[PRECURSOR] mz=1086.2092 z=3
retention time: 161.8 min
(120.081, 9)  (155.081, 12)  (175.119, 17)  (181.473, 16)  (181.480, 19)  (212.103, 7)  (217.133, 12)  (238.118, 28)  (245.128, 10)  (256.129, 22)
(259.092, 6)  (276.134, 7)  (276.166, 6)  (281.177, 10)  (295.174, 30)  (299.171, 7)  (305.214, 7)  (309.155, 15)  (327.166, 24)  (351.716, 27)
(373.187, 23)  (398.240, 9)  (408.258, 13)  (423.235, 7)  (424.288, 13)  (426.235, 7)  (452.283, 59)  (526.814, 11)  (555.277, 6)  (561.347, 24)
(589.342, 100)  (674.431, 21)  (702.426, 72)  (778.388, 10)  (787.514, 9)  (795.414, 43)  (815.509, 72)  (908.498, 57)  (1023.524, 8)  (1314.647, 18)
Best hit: (+304.21)-FHLLPGTAVEEAEEDGSFDLPFQFTR
Probability correct: 90%
Mods: a TMTpro tag on the N-terminus
Formula: C143[13C]7H219N33[15N]2O46
Calculated mass: 3255.6049 Da
Matched intensity: 91%
Source protein: Cdc42 effector protein 2 (Cdc42ep2, Q8JZX9)
Residues: 62-87
Residues whose order the peaks leave open: P5-D15, G16-F18, P21-Q23
Fragment ions: 120.08 = imm(F) | 155.08 = int. PG | 175.12 = y1 | 217.13 = int. PF-CO | 238.12 = int. PGT-H2O | 245.13 = int. PF | 256.13 = int. PGT | 259.09 = int. EE | 276.13 = int. FQ | 276.17 = y2 | 295.17 = b2^2 | 305.21 = intact tag | 327.17 = int. PGTA | 351.72 = b3^2 | 373.19 = int. PFQ | 408.26 = b4^2 | 423.24 = y3 | 424.29 = a1 | 426.24 = int. PGTAV | 452.28 = b1 | 526.81 = b7-H2O^2 | 555.28 = int. PGTAVE | 561.35 = a2 | 589.34 = b2 | 674.43 = a3 | 702.43 = b3 | 778.39 = y6-NH3 | 787.51 = a4 | 795.41 = y6 | 815.51 = b4 | 908.50 = y7 | 1023.52 = y8 | 1314.65 = y11

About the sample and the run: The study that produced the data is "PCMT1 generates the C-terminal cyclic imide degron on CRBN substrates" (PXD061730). Species in the dataset: Homo sapiens and Mus musculus. Experimental condition: run type: fraction series; material: hippocampus; tmt channels: wild type and Crbn knockout mice (4 each); fraction: 14. Proteolytic enzyme: trypsin. The instrument in this experiment was Orbitrap Eclipse; ions were fragmented by HCD.